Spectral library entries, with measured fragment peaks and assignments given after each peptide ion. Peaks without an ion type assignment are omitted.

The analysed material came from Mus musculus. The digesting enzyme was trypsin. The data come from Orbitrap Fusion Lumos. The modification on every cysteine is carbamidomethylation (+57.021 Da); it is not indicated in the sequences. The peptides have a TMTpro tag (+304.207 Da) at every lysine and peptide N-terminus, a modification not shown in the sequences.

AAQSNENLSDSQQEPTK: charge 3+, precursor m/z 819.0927
305.214	220	cleaved tag
376.252	410	b1
447.293	182	b2
451.322	276	y1
552.368	195	y2
575.354	388	b3
649.424	999	y3
776.413	157	b5
905.476	198	b6
1019.506	221	b7
How sure: very strong, 99%